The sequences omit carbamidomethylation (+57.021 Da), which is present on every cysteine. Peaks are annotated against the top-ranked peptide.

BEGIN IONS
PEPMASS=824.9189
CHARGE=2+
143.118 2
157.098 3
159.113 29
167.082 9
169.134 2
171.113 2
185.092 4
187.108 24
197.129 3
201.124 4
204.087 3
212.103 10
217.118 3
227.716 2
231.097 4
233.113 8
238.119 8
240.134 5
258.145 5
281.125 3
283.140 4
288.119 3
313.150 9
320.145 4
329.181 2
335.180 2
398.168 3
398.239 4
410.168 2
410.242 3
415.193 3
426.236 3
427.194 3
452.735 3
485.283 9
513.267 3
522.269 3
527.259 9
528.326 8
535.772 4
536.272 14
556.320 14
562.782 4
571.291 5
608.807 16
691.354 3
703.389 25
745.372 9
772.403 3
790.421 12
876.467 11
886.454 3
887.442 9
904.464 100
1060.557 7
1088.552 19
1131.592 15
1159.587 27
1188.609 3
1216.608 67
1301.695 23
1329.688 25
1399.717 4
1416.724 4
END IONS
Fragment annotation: y2 at 233.113, y3 at 320.145, y8 at 745.372, b4 at 485.283, b5 at 556.320, b6 at 703.389, b7 at 790.421, b8 at 904.464, b8²⁺ at 452.735, b10 at 1088.552, b11 at 1159.587, b12 at 1216.608, b12²⁺ at 608.807, b13 at 1329.688, b14 at 1416.724, b7-H2O at 772.403, b8-H2O at 886.454, b8-NH3 at 887.442, b10-H2O²⁺ at 535.772, b11-H2O²⁺ at 571.291, a5 at 528.326, a8 at 876.467, a10 at 1060.557, a11 at 1131.592, a12 at 1188.609, a13 at 1301.695, internal GI-CO at 143.118, internal PS-CO at 157.098, internal SV-CO at 159.113, internal PS-H2O at 167.082, internal GI at 171.113, internal PS at 185.092, internal SV at 187.108, internal SL at 201.124, internal NP at 212.103, internal GIS-H2O at 240.134, internal GIS at 258.145, internal PSAG at 313.150, internal SLQ at 329.181, internal PSAGI at 426.236, internal PSAGIS at 513.267
Interpretation: RSLQAFSNPSAGISVD
Match confidence: confident
Modified residues: none | Theoretical neutral mass: 1647.8216 Da | Cleavages seen: 10 of 15 | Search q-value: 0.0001 | Source protein: 5'-3' exonuclease PLD4 (Pld4, Q8BG07) | Order not shown by the fragments: R1-Q4, P9-S10, V15-D16

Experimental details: There was no protease digestion in this experiment. The mass spectrometer used for acquisition was Q Exactive.